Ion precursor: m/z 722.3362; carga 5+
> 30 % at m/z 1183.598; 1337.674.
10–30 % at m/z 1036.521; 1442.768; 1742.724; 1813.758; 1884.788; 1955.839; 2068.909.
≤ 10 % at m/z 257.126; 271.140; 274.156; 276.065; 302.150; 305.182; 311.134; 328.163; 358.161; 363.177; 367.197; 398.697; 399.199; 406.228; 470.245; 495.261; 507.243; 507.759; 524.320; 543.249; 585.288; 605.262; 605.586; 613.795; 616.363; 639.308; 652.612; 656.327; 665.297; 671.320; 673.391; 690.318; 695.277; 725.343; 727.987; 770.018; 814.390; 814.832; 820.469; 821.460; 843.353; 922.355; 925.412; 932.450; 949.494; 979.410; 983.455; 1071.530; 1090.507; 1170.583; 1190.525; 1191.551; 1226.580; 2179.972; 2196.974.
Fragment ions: 507.24 -> y5 | 925.41 -> y9 | 1190.53 -> y11 | 814.83 -> y15^2 | 843.35 -> y16^2 | 1742.72 -> y17 | 1813.76 -> y18 | 605.26 -> y18^3 | 1884.79 -> y19 | 1955.84 -> y20 | 652.61 -> y20^3 | 2068.91 -> y21 | 690.32 -> y21^3 | 2196.97 -> y22 | 358.16 -> b3 | 585.29 -> b5 | 656.33 -> b6 | 814.39 -> b8 | 979.41 -> y10-NH3 | 2179.97 -> y22-NH3 | 639.31 -> b6-NH3 | 725.34 -> b7-H2O | 257.13 -> int AAGG | 271.14 -> int QAA | 328.16 -> int AQQ | 399.20 -> int AQQA
Candidates:
  IEDLNASAQQAAAQQLAAAGGADHDH[+57.0215]AGHSHGESSK (prob. 0.15)
  IEDLNASAQQAAAQQLAAAGGADHDHAGHSH[+57.0215]GESSK (prob. 0.10)
  IEDLNASAQQAAAQQLAAAGGADHDHAGH[+57.0215]SHGESSK (prob. 0.10)
  anything else (prob. 0.65)
The fragments leave the site open.
Measured neutral mass: 3606.645 Da

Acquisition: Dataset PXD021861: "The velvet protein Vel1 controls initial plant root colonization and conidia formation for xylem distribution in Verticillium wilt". This one is from Verticillium dahliae JR2. Conditions of this sample: strain: JR2; material: mycelium; medium: potato dextrose medium; time: 72 h growth; extract: GFP-Trap affinity pull-down. The proteins were cleaved with trypsin. Recorded on Q Exactive HF. The software merged each recognised isotope cluster into one peak at charge 1.